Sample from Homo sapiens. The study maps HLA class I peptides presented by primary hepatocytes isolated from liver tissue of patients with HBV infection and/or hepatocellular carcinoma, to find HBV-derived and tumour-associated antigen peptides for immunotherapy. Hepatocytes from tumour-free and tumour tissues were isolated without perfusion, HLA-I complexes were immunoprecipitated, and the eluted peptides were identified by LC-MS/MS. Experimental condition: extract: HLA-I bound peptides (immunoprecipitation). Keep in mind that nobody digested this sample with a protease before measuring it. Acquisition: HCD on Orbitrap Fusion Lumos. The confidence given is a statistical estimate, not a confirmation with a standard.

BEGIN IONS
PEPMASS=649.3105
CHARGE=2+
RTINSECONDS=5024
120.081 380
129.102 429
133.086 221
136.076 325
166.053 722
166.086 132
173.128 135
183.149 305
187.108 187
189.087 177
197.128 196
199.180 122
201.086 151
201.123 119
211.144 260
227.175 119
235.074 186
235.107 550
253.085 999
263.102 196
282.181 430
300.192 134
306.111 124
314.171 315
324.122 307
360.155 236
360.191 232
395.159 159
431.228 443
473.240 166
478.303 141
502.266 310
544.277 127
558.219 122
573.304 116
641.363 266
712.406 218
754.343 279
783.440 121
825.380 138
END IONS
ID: DFPIAPVYAASM[Oxidation] (high, 99%)
Mods: oxidation on M12
Elemental formula: C60H88N12O18S
Calculated mass: 1296.6060 Da
Precursor error: +0.3 ppm
Matched intensity: 76%
Bond coverage: 9 of 11
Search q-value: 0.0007
Measured neutral mass: 1296.606 Da
Matched peaks: y2 at 253.085, y1 at 166.053, a2 at 235.107, int APVY at 431.228, int PIA at 282.181, immonium F at 120.081, immonium Y at 136.076, int PVYAA at 502.266, y3 at 324.122, int PI-CO at 183.149, y7 at 754.343, int PIAPVY at 641.363, int PI at 211.144, b3 at 360.155, int PVY at 360.191, int PV at 197.128, b2 at 263.102, y2-H2O at 235.074, y2-CH4SO at 189.087, b4 at 473.240, y4 at 395.159, int PIAPV at 478.303, y8 at 825.380, b5 at 544.277, y3-H2O at 306.111, y5 at 558.219